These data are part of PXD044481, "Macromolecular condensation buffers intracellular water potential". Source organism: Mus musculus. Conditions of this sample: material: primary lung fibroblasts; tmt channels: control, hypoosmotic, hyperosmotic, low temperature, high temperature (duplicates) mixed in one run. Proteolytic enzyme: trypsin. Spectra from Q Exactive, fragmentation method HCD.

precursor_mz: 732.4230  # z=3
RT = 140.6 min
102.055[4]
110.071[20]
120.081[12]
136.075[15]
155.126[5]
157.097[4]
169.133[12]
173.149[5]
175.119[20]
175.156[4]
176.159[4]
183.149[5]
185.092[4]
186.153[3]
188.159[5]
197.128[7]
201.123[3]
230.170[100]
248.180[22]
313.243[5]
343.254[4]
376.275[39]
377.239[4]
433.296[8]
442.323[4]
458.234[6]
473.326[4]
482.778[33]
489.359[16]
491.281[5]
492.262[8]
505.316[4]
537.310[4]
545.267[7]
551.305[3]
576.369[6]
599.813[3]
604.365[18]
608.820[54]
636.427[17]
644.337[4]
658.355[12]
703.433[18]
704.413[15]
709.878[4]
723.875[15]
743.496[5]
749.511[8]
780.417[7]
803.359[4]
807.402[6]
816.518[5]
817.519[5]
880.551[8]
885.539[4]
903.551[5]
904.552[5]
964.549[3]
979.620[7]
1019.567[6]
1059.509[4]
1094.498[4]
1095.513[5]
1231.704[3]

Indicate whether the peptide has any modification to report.
Yes. Present: a TMT 6/10/11-plex tag on the N-terminus, a TMT 6/10/11-plex tag on K3 and a TMT 6/10/11-plex tag on K12.

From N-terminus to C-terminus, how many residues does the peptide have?
12 residues in total.

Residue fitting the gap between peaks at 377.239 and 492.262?
The separation is 115.023, consistent with aspartate (D) at residue mass 115.027.

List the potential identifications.
(tmt)-FDK(tmt)DHDVMLFLK(tmt) 0.99

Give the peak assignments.
230.170 tag ion, 608.820 b6++, 376.275 y1+, 482.778 b4++, 110.071 Imm-H, 636.427 y3+, 489.359 y2+, 723.875 b8++, 658.355 b7++, 120.081 Imm-F, 880.551 y5+, 492.262 b2+, 749.511 y4+, 780.417 b9++, 979.620 y6+, 377.239 b1+, 1231.704 y8+, 551.305 b5++, 964.549 b4+, 599.813 b6-H2O++

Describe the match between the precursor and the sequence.
A theoretical m/z of 732.4216 puts the error at +2.0 ppm.

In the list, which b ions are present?
b1, b2, b4, b5, b6, b7, b8 and b9.